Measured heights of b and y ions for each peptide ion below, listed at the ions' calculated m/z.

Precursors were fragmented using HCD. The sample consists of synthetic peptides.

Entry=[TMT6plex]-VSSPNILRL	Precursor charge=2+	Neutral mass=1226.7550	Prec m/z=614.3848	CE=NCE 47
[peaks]
132.102 (500) [y1] 288.203 (2900) [y2] 329.239 (6001) [b1] 401.287 (1500) [y3] 416.271 (3999) [b2] 450.269 (600) [y8++] 503.303 (10000) [b3] 514.371 (400) [y4]
548.837 (200) [b8++] 600.355 (100) [b4] 628.414 (100) [y5] 714.398 (9702) [b5] 725.467 (1000) [y6] 812.499 (400) [y7] 827.482 (1200) [b6] 899.531 (1200) [y8]
940.567 (700) [b7]

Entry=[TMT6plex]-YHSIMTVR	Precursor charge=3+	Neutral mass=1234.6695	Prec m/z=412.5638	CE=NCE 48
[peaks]
175.119 (5298) [y1] 265.650 (1400) [b2++] 274.187 (900) [y2] 309.166 (500) [b3++] 375.235 (1400) [y3] 393.234 (10000) [b1] 506.276 (2000) [y4] 530.292 (1700) [b2]
617.324 (400) [b3] 619.360 (300) [y5] 706.392 (300) [y6]

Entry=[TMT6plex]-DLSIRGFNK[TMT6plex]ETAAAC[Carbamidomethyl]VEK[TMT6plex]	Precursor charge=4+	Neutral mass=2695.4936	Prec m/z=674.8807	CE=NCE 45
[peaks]
253.163 (400) [y2++] 345.197 (8101) [b1] 376.276 (10000) [y1] 407.753 (700) [b5++] 458.281 (2500) [b2] 505.318 (5601) [y2] 540.315 (600) [b10+++] 545.313 (3999) [b3]
573.998 (400) [b11+++] 597.677 (500) [b12+++] 604.387 (2000) [y3] 621.356 (600) [b13+++] 645.035 (300) [b14+++] 658.397 (1000) [b4] 745.448 (400) [b9++] 764.417 (1000) [y4]
782.942 (300) [y10++] 784.775 (300) [y17+++] 809.969 (300) [b10++] 835.455 (800) [y5] 860.493 (300) [b11++] 896.012 (400) [b12++] 906.492 (400) [y6] 931.530 (500) [b13++]
977.529 (500) [y7] 1132.631 (400) [b8]

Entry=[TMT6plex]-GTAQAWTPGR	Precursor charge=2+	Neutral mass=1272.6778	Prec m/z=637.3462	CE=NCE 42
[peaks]
175.119 (7412) [y1] 232.140 (588) [y2] 287.192 (2471) [b1] 329.193 (8237) [y3] 388.239 (3293) [b2] 430.241 (1765) [y4] 459.276 (3882) [b3] 587.335 (9058) [b4]
616.320 (1177) [y5] 658.372 (10000) [b5] 687.357 (1177) [y6] 815.416 (823) [y7] 844.451 (2354) [b6] 886.453 (941) [y8] 945.499 (1177) [b7] 987.501 (471) [y9]

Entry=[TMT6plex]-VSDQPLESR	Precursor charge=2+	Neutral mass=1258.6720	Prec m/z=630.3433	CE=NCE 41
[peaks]
175.119 (4600) [y1] 262.151 (8301) [y2] 329.239 (2600) [b1] 391.194 (600) [y3] 416.271 (1200) [b2] 504.278 (300) [y4] 531.298 (10000) [b3] 601.330 (2400) [y5]
659.356 (8999) [b4] 729.389 (6401) [y6] 756.409 (1000) [b5] 844.416 (400) [y7] 869.493 (900) [b6] 931.448 (1899) [y8] 998.536 (700) [b7]

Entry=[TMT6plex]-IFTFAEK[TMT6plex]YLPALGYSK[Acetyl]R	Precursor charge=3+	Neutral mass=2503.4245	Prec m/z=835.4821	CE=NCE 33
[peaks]
175.119 (1500) [y1] 343.254 (2300) [b1] 432.257 (200) [y3] 467.261 (300) [y8++] 490.323 (700) [b2] 591.370 (700) [b3] 648.392 (2300) [b7++] 652.341 (800) [y5]
729.924 (5698) [b8++] 738.439 (300) [b4] 765.425 (300) [y6] 783.964 (1600) [y11++] 786.466 (10000) [b9++] 809.476 (500) [b5] 848.485 (500) [y12++] 870.510 (1200) [b11++]
884.004 (700) [y13++] 927.052 (1000) [b12++] 933.515 (7700) [y8] 938.518 (800) [b6] 955.563 (800) [b13++] 957.538 (700) [y14++] 1008.062 (1100) [y15++] 1037.095 (300) [b14++]
1046.599 (1100) [y9] 1080.611 (400) [b15++] 1081.596 (2400) [y16++] 1165.664 (500) [b16++] 1209.663 (500) [y10]

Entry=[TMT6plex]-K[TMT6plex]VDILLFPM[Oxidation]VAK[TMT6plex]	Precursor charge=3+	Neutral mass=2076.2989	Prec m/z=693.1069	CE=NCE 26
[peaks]
376.276 (385) [y1] 395.738 (7310) [y5++] 401.265 (1538) [b3++] 447.313 (769) [y2] 457.807 (385) [b4++] 469.273 (1923) [y6++] 514.349 (1538) [b5++] 546.381 (769) [y3]
570.891 (5771) [b6++] 644.426 (10000) [b7++] 692.952 (7690) [b8++] 766.470 (385) [b9++] 790.469 (5386) [y5] 816.004 (385) [b10++] 937.538 (769) [y6] 1027.692 (385) [b5]
1140.776 (1538) [b6] 1287.844 (2693) [b7]